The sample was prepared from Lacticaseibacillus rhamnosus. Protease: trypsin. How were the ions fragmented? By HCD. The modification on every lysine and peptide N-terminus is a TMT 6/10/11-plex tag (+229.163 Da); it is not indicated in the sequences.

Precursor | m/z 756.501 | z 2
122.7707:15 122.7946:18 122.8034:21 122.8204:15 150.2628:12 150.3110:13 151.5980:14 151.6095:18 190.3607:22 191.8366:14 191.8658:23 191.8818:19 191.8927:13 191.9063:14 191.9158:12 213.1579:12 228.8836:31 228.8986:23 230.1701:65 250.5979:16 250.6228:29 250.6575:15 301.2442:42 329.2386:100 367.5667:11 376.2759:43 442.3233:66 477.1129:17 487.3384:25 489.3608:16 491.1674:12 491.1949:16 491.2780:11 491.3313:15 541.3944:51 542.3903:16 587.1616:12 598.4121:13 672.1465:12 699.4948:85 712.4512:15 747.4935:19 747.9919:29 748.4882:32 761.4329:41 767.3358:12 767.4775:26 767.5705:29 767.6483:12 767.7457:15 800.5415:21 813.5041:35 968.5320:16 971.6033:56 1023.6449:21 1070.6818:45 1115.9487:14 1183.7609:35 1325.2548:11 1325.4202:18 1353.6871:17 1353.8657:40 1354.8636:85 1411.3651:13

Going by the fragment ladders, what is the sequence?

The 2+ precursor at m/z 756.501 corresponds to a neutral mass of 1510.987 Da.

The y series is read from the C-terminus and starts from water plus a proton (19.018):
y1 376.2759: +357.2581 = K(+229.16)
y2 489.3608: +113.0849 = L/I
y4 699.4948: +210.1340 = tentatively L/I + P, order unknown
y5 800.5415: +101.0467 = T
y7 971.6033: +171.0618 = tentatively G + N, order unknown
y8 1070.6818: +99.0785 = V
y9 1183.7609: +113.0791 = L/I
What remains between the final y ion and the whole peptide (MH+)? 328.23 = V with the terminal +229.16

Reading the b ions from the N-terminus, with a proton (1.007) as the start:
b1 329.2386: +328.2313 = V with the terminal +229.16
b2 442.3233: +113.0847 = L/I
b3 541.3944: +99.0711 = V
b4 598.4121: +57.0177 = G
b5 712.4512: +114.0391 = N
b6 813.5041: +101.0529 = T
b8 1023.6449: +210.1408 = tentatively L/I + P, order unknown
Spacing between the final b ion and MH+ minus water: 470.34 = tentatively K(+229.16) + L/I, order unknown

Putting the steps together: VLVGNT<gap 210.1408>LK. This is not a full sequence. Mass does not tell L from I, so L stands for either.

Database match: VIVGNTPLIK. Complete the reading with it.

Gap 210.1408 -> PL (210.137)
Total: 1510.985 Da calculated, 1510.987 Da from the precursor.

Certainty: 99%
Ion assignments:
  376.2759 y1
  489.3608 y2
  699.4948 y4
  800.5415 y5
  971.6033 y7
  1070.6818 y8
  1183.7609 y9
  329.2386 b1
  442.3233 b2
  541.3944 b3
  598.4121 b4
  712.4512 b5
  813.5041 b6
  1023.6449 b8
  301.2442 a1
  747.4935 precursor-H2O++
  747.9919 precursor-NH3++
  213.1579 internal IV
  230.1701 whole tag
  748.4882 precursor-NH3++ 13C